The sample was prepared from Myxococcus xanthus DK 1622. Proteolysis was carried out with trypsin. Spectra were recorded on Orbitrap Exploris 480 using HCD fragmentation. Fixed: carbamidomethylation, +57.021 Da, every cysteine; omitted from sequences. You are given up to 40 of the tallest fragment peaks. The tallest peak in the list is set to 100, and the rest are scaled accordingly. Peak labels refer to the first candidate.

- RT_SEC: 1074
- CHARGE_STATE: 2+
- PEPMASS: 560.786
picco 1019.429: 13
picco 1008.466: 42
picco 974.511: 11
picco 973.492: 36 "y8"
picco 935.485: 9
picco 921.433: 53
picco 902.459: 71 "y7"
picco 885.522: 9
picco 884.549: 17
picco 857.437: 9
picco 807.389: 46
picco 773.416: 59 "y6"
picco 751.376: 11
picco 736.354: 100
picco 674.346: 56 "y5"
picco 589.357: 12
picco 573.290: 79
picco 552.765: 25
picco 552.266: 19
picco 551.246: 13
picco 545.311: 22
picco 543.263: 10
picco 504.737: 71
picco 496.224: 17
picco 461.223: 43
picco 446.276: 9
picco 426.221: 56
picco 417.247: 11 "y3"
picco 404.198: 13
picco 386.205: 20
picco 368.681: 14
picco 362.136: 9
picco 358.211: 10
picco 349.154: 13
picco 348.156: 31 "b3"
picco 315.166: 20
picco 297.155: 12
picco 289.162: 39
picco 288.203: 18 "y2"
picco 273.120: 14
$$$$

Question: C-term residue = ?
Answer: Arginine, written R.

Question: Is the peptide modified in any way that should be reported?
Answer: No, none to report.

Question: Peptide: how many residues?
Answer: It contains 9 residues.

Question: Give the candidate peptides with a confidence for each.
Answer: FAEVEQEIR
Match probability: 0.99
Other contenders: n/a

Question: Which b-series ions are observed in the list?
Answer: b3.